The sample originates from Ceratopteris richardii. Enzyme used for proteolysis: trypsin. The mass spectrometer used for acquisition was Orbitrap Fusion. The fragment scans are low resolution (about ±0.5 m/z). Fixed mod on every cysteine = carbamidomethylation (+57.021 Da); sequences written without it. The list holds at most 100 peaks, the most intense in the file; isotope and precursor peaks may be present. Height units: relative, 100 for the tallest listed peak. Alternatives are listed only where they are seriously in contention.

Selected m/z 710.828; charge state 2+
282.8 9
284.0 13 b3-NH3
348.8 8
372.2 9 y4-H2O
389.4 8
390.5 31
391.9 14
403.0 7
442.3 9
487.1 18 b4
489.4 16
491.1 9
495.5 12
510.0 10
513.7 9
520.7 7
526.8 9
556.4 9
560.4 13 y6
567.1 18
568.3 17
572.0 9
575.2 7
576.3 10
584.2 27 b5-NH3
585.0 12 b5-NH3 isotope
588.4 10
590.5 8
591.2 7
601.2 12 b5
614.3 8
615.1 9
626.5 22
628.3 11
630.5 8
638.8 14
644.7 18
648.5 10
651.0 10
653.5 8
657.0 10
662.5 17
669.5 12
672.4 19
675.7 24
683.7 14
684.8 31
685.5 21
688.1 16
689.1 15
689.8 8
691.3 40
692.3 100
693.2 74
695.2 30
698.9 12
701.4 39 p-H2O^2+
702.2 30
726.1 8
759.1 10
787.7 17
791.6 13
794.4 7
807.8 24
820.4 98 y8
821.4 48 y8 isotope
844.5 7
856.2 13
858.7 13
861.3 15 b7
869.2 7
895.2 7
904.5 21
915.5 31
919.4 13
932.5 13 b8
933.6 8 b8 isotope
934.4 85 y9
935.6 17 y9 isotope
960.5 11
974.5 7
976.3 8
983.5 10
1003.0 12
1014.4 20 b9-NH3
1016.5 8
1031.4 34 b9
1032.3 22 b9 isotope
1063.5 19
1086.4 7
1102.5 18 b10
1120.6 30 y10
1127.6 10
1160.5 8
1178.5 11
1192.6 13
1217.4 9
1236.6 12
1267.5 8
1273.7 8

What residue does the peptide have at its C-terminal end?
K = lysine.

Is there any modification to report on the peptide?
No modifications to list.

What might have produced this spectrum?
1) ANDWNPYAVADGK: 99%